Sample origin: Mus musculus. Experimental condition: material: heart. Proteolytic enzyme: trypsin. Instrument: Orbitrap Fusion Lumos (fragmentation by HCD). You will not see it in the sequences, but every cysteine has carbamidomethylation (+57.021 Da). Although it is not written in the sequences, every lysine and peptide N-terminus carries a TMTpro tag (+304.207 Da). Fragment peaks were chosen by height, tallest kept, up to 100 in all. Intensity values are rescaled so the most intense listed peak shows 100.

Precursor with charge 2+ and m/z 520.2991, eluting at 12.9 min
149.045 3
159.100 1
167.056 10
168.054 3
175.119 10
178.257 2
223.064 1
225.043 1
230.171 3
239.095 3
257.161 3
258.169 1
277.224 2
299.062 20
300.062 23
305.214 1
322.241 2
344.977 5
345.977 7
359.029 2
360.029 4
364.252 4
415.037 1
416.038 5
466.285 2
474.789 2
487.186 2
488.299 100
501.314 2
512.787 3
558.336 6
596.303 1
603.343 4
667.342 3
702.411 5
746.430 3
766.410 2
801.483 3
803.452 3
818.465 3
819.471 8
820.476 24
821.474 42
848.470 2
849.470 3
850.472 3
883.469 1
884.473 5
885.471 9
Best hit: SM(ox)GAVVR, very likely
Modifications: oxidation on M2 | Elemental formula: C37[13C]7H79N11[15N]2O13S | Calculated monoisotopic mass: 1038.5817 Da | Error: +1.9 ppm | Protein: NAD(P) transhydrogenase, mitochondrial (Nnt, Q61941) | Protein's organism: Mus musculus | Neutral mass: 1038.584 Da
Matched peaks: 175.119: y1, 501.314: y5, 596.303: b3, 667.342: b4, 766.410: b5, 257.161: y2-NH3, 603.343: b4-CH4SO, 702.411: b5-CH4SO, 801.483: b6-CH4SO, 364.252: a1, 488.299: prec-CH4SO 2+, 305.214: tag ion